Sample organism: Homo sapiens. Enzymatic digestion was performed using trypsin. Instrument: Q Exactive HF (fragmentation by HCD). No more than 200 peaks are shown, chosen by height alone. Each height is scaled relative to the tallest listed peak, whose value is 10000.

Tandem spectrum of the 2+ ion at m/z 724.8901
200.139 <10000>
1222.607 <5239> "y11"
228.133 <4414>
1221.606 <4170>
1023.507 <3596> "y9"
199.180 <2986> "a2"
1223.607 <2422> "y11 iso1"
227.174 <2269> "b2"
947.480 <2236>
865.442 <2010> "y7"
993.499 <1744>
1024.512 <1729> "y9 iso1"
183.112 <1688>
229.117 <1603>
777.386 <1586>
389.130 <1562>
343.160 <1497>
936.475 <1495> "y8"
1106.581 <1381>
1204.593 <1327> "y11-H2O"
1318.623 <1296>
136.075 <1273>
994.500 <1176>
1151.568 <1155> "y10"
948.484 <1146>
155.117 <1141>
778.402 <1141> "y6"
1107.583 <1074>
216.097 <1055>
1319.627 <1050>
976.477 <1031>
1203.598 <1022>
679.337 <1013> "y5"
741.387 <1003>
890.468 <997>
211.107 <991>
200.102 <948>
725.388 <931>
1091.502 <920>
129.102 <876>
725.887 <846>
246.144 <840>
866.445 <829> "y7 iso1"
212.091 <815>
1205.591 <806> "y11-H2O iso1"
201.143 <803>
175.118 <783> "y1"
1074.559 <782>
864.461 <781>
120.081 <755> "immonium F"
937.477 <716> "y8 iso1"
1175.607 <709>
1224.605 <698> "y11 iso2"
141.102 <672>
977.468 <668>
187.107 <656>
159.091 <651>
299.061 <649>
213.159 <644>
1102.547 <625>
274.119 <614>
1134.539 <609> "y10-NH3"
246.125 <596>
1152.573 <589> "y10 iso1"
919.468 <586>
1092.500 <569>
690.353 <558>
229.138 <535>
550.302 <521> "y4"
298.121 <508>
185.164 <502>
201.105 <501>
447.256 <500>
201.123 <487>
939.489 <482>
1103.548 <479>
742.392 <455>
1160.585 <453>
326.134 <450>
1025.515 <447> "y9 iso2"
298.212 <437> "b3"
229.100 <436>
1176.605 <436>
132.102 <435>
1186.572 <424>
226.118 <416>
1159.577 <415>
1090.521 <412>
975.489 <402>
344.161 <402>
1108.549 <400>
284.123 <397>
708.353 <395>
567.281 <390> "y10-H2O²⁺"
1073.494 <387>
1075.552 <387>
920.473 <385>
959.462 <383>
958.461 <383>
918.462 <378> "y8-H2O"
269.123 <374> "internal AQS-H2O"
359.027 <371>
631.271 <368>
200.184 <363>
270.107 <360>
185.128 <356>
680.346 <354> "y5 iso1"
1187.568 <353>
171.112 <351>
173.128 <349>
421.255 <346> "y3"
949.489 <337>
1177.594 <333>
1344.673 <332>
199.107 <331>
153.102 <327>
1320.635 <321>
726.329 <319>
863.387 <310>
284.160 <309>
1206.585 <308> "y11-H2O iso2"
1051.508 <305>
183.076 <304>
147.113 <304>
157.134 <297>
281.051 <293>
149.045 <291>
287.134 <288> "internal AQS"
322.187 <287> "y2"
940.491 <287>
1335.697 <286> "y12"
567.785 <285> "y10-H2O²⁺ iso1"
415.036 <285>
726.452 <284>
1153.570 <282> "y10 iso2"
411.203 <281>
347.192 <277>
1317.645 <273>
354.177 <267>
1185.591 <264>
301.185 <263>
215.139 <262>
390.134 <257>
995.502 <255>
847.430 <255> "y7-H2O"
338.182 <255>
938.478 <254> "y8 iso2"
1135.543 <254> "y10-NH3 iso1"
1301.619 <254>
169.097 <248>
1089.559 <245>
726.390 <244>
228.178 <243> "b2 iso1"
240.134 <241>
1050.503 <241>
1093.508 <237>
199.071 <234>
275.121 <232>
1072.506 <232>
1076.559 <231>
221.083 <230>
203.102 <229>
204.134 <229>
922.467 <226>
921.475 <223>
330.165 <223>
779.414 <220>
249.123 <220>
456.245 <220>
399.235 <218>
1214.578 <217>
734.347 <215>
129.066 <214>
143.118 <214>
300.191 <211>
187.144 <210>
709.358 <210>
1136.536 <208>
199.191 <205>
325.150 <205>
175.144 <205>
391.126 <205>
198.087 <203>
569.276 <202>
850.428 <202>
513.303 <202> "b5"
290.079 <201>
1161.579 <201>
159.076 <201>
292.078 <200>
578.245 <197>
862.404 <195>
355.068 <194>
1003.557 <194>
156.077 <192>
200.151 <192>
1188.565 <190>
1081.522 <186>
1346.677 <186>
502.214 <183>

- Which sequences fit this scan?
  {"ILAQSASVEEVFR": 0.99}